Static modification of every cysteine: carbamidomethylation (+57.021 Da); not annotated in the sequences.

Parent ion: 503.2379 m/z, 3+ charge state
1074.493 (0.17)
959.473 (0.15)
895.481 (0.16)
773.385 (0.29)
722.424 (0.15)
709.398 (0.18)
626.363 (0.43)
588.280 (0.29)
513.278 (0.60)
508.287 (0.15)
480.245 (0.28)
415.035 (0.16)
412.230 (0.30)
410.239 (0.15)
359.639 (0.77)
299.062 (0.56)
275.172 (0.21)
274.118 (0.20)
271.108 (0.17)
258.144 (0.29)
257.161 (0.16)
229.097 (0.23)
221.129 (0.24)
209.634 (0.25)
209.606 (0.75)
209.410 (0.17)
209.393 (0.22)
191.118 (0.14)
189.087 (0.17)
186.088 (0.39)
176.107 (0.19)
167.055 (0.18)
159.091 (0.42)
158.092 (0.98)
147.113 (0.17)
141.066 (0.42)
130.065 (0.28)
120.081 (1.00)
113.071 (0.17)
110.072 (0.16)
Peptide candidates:
- NAFTDWM[Oxidation]ITHQK - very strong
Bond coverage: 8 of 11
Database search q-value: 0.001
From protein: Cysteine proteinase 5 (cprE, P54640)
Location: 28-39
Protein's organism: Dictyostelium discoideum
Fragment annotation: 110.072 = imm H, 120.081 = imm F, 147.113 = y1, 158.092 = a2, 159.091 = imm W, 186.088 = b2, 257.161 = y2-H2O, 258.144 = y2-NH3, 275.172 = y2, 412.230 = y3, 480.245 = y7^2+, 513.278 = y4, 588.280 = y9^2+, 626.363 = y5, 709.398 = y6-CH4SO, 895.481 = y7-CH4SO, 959.473 = y7

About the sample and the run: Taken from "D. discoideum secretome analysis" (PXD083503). Biological source: Dictyostelium discoideum. Cells starved 6 h at 50 million cells/mL in phosphate buffer-sorbitol with CaCl2; supernatant cleared by successive centrifugations and 0.22 µm filtration; proteins identified by ESI-LC-MS/MS on a Q Exactive. Conditions of this sample: material: culture supernatant (secretome); treatment: starvation; time: 6 h; medium: phosphate buffer-sorbitol with 100 µM CaCl2. The protease here was trypsin. Measurements were performed with Q Exactive as the instrument.